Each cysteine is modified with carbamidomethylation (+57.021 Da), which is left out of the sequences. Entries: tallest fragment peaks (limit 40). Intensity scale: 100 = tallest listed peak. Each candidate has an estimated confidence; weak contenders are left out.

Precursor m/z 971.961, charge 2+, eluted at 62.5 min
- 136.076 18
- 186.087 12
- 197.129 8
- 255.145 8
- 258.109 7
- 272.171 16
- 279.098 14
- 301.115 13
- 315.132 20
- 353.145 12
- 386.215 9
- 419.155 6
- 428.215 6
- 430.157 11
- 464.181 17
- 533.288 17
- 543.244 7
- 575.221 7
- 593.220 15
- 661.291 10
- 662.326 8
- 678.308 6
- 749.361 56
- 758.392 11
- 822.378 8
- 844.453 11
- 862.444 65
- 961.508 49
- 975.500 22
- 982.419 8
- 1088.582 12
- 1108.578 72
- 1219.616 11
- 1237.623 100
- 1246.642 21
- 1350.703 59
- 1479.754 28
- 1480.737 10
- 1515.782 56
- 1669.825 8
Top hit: YDGQEIEFVISEFNPR [0.99]
Modifications: none | Chemical formula: C88H127N21O29 | Monoisotopic mass: 1941.9109 Da | Explained intensity: 75% | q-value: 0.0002 | Protein match: 4-hydroxy-3-methylbut-2-enyl diphosphate reductase (ispH, B0MJ43) | Position in protein: 425-440 | Measured neutral mass: 1941.907 Da | Order not shown by the fragments: Y1-D2, G3-Q4, P15-R16
Peaks accounted for: 272.171 y2 | 386.215 y3 | 533.288 y4 | 662.326 y5 | 749.361 y6 | 862.444 y7 | 961.508 y8 | 1108.578 y9 | 1237.623 y10 | 1350.703 y11 | 1479.754 y12 | 279.098 b2 | 464.181 b4 | 593.220 b5 | 982.419 b8 | 255.145 y2-17 | 1219.616 y10-18 | 186.087 internal GQ | 258.109 internal QE | 301.115 internal DGQ | 315.132 internal GQE | 428.215 internal GQEI | 430.157 internal DGQE | 136.076 imm. Y

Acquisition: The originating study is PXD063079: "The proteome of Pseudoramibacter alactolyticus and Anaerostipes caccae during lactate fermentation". The study covers Anaerostipes caccae and Pseudoramibacter alactolyticus. Sample details: material: cells; time: mid-exponential phase. For digestion, trypsin was used. Acquisition details: instrument Q Exactive, fragmentation HCD.